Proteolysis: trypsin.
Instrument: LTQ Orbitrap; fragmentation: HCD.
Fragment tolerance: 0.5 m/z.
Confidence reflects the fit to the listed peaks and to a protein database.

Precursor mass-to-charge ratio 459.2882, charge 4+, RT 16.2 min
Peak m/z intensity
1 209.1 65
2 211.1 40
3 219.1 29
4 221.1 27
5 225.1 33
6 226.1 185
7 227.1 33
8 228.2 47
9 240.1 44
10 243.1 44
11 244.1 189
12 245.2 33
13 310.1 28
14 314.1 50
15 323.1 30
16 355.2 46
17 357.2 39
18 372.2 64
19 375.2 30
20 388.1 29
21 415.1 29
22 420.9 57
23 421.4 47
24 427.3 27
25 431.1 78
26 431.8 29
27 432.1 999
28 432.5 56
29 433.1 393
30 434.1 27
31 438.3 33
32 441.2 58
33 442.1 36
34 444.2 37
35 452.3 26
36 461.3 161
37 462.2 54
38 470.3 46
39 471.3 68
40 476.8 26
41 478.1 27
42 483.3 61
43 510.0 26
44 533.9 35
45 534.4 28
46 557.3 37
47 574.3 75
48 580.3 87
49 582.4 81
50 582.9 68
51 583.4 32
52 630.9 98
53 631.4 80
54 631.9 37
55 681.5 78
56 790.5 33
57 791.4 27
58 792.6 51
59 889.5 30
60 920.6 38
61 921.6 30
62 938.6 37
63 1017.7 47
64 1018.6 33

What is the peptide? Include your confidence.
NKAFIPPKEKPIVKPK (prob. 0.99)

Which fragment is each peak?
y2 at 244.1, y3 at 372.2, y4 at 471.3, y6 at 681.5, y8 at 938.6, y9 2+ at 533.9, y10 2+ at 582.4, y11 2+ at 630.9, b2 at 243.1, b3 at 314.1, b4 at 461.3, b5 at 574.3, y3-NH3 at 355.2, y7-NH3 at 792.6, b4-NH3 at 444.2, b5-NH3 at 557.3, b2-NH3 or y2-H2O at 226.1, b4 13C at 462.2